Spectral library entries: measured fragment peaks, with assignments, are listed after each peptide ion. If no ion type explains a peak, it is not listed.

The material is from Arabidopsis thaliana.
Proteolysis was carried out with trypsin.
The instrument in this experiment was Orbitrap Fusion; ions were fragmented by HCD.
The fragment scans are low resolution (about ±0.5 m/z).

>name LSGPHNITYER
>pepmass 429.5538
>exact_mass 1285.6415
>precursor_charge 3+
933.48 : 28 (y7 13C)
932.41 : 49 (y7)
796.43 : 40 (y6 13C)
795.41 : 100 (y6)
682.33 : 15 (y5 13C)
681.39 : 48 (y5)
606.23 : 12 (b6)
587.48 : 98 (y10++)
569.37 : 26 (y4 13C)
568.25 : 56 (y4)
544.01 : 14 (y9++)
515.16 : 22 (y8++)
467.19 : 55 (y3)
466.64 : 10 (y7++)
351.27 : 12 (b7-H2O++)
287.14 : 12 (y2-NH3)
201.18 : 13 (b2)
Match confidence: 99%

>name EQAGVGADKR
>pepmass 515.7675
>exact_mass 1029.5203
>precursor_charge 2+
774.39 : 47 (y8 13C)
773.43 : 100 (y8)
703.55 : 12 (y7 13C)
702.53 : 69 (y7)
645.40 : 16 (y6)
547.14 : 21 (y5 13C)
546.26 : 72 (y5)
507.17 : 70 (precursor-H2O++)
489.22 : 10 (y4)
457.26 : 9 (a5)
418.26 : 6 (y3)
387.20 : 16 (y8++)
368.17 : 28 (b4-H2O)
311.20 : 40 (b3-H2O)
303.21 : 66 (y2)
258.05 : 20 (b2)
240.04 : 53 (b2-H2O)
Match confidence: 99%

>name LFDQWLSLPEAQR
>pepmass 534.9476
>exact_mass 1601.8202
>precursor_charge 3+
890.44 : 7 (b7)
872.45 : 9 (b7-H2O)
800.37 : 12 (y7)
713.35 : 5 (y6)
690.30 : 10 (b5)
601.34 : 26 (y5 13C)
600.29 : 100 (y5)
583.33 : 8 (y5-NH3)
503.15 : 14 (y4)
446.17 : 11 (b7++)
374.15 : 13 (y3)
300.69 : 38 (y5++)
261.10 : 8 (b2)
233.12 : 13 (a2)
Match confidence: 99%